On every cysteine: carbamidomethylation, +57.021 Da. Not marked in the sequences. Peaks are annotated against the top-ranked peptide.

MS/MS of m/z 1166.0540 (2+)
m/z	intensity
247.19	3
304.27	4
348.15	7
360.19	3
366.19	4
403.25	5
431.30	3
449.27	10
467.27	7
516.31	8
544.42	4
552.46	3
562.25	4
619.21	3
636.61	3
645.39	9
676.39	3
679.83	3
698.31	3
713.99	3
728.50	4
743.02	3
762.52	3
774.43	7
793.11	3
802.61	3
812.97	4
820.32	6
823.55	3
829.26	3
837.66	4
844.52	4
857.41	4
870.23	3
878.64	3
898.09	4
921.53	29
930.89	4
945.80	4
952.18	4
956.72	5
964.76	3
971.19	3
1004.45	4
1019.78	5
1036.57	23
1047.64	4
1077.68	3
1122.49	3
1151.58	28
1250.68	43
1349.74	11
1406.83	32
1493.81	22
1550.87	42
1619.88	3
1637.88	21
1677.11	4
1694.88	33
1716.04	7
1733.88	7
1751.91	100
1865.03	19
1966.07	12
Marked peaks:
| m/z | ion |
|---|---|
| 304.27 | y2 |
| 348.15 | b3-H2O |
| 366.19 | b3 |
| 403.25 | y3 |
| 449.27 | b4-H2O |
| 467.27 | b4 |
| 516.31 | y4 |
| 552.46 | a5 |
| 562.25 | b5-H2O |
| 645.39 | y5 |
| 676.39 | b7-H2O |
| 774.43 | y6 |
| 820.32 | b9-H2O |
| 921.53 | y7 |
| 1036.57 | y8 |
| 1151.58 | y9 |
| 1250.68 | y10 |
| 1349.74 | y11 |
| 1406.83 | y12 |
| 1493.81 | y13 |
| 1550.87 | y14 |
| 1619.88 | y15-H2O |
| 1637.88 | y15 |
| 1694.88 | y16 |
| 1733.88 | y17-H2O |
| 1751.91 | y17 |
| 1865.03 | y18 |
| 1966.07 | y19 |
Putative peptide: TTYTLGGSGSGVVDDFEELVER
Assignment confidence: very high
Elemental formula: C100H155N25O39
Calculated monoisotopic mass: 2330.0914 Da
Matched intensity: 79%
Backbone bonds with an ion: 18 of 21
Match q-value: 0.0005

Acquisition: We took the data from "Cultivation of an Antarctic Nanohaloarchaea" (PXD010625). The sample was digested using trypsin. Recorded on Orbitrap Fusion Lumos. MS2 resolution: low (0.5 m/z tolerance).